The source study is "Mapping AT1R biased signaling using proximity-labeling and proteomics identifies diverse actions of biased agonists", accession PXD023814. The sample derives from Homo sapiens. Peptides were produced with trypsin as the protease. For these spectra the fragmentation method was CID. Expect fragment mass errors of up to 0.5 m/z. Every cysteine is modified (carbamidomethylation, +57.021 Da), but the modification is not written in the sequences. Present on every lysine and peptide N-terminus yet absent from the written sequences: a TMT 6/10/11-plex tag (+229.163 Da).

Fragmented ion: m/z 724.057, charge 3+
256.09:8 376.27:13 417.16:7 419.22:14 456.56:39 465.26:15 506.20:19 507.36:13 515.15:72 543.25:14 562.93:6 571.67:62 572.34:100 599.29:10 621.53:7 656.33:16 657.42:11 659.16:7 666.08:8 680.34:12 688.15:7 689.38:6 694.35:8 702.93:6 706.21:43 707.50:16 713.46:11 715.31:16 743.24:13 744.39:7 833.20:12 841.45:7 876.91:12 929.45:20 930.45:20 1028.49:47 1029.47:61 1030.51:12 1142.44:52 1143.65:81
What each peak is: [(419.22, "y3"), (465.26, "b6++"), (506.20, "y4"), (543.25, "b3"), (571.67, "y10++"), (621.53, "y11++"), (656.33, "b4"), (715.31, "a5"), (743.24, "b5"), (744.39, "b5 iso1"), (833.20, "b13++"), (841.45, "y7"), (876.91, "b14++"), (929.45, "b6"), (1028.49, "b7"), (1142.44, "y10")]
Best candidate: SILISWVPGFDGYSPFR, 0.99
Modified residues: only the fixed ones | Monoisotopic mass: 2169.1462 Da | Share of listed intensity explained: 37% | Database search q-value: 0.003 | Species: Homo sapiens | Observed mass: 2169.149 Da | Peptide ends: one end was not made by the enzyme | Order taken from the database: S1-L3, P8-F10, D11-Y13, P15-R17